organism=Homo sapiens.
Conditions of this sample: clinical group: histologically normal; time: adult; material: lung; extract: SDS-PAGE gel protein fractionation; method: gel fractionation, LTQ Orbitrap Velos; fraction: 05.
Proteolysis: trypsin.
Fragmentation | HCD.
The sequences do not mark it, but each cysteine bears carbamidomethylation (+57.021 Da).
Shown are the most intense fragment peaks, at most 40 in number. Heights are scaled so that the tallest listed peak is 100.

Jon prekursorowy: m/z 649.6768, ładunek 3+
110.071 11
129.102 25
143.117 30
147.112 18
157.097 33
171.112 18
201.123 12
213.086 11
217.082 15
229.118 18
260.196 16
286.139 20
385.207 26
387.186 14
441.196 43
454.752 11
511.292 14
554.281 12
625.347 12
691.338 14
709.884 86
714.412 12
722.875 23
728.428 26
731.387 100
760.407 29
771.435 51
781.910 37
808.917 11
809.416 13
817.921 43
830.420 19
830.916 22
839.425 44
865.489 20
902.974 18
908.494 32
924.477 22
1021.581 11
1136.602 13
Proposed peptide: VGIDTPDIDIHGPEGK[Carbamyl]LK (prob. 0.99)
Modified residues: carbamylation on K16
Calculated monoisotopic mass: 1946.0109 Da
Mass error: -1.2 ppm
Cleavages seen: 13 of 17
Protein: Neuroblast differentiation-associated protein AHNAK (AHNAK, Q09666)
Position in protein: 4560-4577
Organism: Homo sapiens
Precursor neutral mass: 1946.009 Da
Order taken from the database: P6-D7, P13-K16
Fragment ions:
147.112 → y1+
260.196 → y2+
714.412 → y6+
771.435 → y7+
908.494 → y8+
454.752 → y8++
1021.581 → y9+
511.292 → y9++
1136.602 → y10+
625.347 → y11++
731.387 → y13++
781.910 → y14++
839.425 → y15++
924.477 → y17++
157.097 → b2+
385.207 → b4+
722.875 → y13-NH3++
830.420 → y15-H2O++
830.916 → y15-NH3++
129.102 → a2+
143.117 → int(GI-CO)
171.112 → int(GI)
201.123 → int(ID-CO)
213.086 → int(PD)
217.082 → int(DT)
229.118 → int(ID)
286.139 → int(GID)
387.186 → int(GIDT)
441.196 → int(PDID)
554.281 → int(PDIDI)
691.338 → int(PDIDIH)
110.071 → immonium H